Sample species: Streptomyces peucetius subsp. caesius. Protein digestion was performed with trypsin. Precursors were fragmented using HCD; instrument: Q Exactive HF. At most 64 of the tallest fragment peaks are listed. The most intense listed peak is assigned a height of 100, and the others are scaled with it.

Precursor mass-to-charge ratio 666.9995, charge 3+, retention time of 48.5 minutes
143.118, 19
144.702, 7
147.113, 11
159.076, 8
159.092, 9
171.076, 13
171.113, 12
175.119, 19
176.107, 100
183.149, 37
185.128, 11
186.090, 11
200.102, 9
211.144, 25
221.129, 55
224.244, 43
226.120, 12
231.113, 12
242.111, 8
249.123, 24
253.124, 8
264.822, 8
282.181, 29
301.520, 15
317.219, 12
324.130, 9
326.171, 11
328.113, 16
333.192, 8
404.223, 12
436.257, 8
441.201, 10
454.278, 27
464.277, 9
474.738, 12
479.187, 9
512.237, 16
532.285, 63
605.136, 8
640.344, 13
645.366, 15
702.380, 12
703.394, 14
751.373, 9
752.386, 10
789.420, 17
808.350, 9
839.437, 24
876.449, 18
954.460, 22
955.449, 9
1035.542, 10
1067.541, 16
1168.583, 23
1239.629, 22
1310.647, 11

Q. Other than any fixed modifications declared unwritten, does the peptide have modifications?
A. None to report.

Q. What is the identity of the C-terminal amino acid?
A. K (lysine).

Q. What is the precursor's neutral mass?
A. Evaluating 3 × (m/z − 1.00728) gives 1997.977 Da.

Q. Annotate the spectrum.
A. y1 147.113, a2 221.129, b2-H2O 231.113, b2 249.123, int PLA 282.181, y3 317.219, int ADH 324.130, int DPL 326.171, int DDP 328.113, int DDPL 441.201, y4 454.278, y6 640.344, y7-NH3 751.373, y15-NH3²⁺ 752.386, y8 839.437, y9 954.460, y10 1067.541, y11 1168.583, y12 1239.629, y13 1310.647

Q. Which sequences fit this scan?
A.
1. FTDDPLAATLDAQADHAVK, probability 0.99